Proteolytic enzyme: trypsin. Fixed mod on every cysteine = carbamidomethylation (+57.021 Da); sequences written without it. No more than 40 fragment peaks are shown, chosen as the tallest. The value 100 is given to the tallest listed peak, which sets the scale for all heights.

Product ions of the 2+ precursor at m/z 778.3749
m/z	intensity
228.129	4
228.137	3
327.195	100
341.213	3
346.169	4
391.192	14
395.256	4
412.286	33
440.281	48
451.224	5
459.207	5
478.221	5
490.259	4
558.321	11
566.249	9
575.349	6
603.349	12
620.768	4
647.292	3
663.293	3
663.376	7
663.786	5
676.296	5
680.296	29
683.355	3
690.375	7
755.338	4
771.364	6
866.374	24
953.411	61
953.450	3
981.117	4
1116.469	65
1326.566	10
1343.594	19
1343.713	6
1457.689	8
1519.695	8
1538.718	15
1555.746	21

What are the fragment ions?
451.224 (y3 +EFR), 566.249 (y4 +D), 680.296 (y5 +N), 866.374 (y6 +W), 953.411 (y7 +S), 1116.469 (y8 +Y), 1343.594 (y10 +NI), 327.195 (b3 +VIN), 440.281 (b4 +I), 603.349 (b5 +Y), 690.375 (b6 +S), 1326.566 (y10-NH3), 663.293 (y10-H2O++), 663.786 (y10-NH3++), 412.286 (a4), 575.349 (a5), 1555.746 (precursor)

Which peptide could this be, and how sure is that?
* VINIYSWNDEFR, high

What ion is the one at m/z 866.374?
m/z 866.374, ion y6, the last 6 residues (WNDEFR), charge 1+.

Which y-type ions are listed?
y3, y4, y5, y6, y7, y8 and y10.

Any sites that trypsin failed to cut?
None.

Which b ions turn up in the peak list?
b3, b4, b5 and b6.